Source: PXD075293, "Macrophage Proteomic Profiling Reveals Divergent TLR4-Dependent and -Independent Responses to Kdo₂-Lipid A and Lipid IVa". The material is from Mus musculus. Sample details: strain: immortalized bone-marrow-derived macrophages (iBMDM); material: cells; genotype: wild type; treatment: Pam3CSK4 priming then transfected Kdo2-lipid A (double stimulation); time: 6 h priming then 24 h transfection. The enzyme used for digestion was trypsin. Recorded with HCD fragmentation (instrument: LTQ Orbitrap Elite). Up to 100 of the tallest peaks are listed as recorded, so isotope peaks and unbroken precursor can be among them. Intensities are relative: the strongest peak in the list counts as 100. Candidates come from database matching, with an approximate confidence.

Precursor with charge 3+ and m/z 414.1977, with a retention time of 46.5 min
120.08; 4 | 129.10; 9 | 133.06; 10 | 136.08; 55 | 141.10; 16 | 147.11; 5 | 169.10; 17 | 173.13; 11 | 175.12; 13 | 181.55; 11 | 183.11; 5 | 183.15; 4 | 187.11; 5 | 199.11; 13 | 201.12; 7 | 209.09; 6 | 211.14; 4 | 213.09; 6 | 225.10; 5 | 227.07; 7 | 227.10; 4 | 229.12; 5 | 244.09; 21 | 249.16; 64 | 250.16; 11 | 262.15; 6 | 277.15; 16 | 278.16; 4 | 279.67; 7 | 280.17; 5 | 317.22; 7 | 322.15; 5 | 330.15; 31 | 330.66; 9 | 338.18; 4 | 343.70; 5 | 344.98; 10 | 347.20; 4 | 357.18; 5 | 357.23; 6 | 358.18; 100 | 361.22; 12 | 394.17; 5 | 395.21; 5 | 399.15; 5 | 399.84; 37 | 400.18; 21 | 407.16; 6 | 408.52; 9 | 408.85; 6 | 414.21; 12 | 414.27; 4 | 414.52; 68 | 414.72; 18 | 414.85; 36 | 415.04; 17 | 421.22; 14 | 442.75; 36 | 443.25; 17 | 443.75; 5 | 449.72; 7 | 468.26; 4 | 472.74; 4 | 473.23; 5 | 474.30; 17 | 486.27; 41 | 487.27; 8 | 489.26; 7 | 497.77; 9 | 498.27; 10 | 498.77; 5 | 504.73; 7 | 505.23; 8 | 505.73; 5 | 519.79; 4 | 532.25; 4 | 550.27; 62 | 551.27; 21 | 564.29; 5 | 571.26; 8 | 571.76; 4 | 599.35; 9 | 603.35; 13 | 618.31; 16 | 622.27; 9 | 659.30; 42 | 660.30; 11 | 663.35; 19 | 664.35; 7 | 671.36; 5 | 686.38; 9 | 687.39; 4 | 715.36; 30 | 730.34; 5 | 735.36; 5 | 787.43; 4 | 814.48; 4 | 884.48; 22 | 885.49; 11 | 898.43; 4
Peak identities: 175.12: y1 | 322.15: y2 | 622.27: y4 | 735.36: y5 | 898.43: y6 | 449.72: y6^2 | 571.26: y8^2 | 395.21: y3-CH4SO | 671.36: y5-CH4SO | 505.23: y7-NH3^2 | 187.11: a2 | 136.08: immonium Y | 505.73: y7-NH3^2 13C | 571.76: y8^2 13C
Peptide matches: {"VDQYLYHM[Oxidation]R": "90%"}
Molecular formula: C55H81N15O16S
Calculated mass: 1239.5706 Da
Mass error: +0.5 ppm
Explained intensity: 10%
Bonds covered: 6 of 8
Taxon: Mus musculus
Stretches of unproven order: D2-Q3, Y6-H7